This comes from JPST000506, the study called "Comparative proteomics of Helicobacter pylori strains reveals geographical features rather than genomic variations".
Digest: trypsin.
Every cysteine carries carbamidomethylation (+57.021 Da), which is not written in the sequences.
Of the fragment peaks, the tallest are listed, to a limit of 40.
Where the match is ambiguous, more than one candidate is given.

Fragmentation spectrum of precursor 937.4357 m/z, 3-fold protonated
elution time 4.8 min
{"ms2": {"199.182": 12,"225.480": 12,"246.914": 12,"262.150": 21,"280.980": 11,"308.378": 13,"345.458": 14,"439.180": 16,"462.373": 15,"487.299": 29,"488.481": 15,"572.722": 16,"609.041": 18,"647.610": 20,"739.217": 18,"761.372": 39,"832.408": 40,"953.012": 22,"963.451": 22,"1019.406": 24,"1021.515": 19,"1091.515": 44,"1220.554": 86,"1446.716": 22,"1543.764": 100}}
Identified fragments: y4+ (487.299), y6+ (761.372), y7+ (832.408), y8+ (963.451), b9+ (1019.406), y9+ (1091.515), y10+ (1220.554), y12+ (1446.716), y13+ (1543.764)
Possible identities:
- CANEETSLNFTPLLEQMACNLQAR | 90%
Mods: only the fixed ones
Chemical formula: C116H188N34O41S3
Calculated mass: 2809.2833 Da
Error: +0.7 ppm
Observed mass: 2809.285 Da
Order not fixed by the main ion series: C1-N9, F10-T11, C19-N20, L21-R24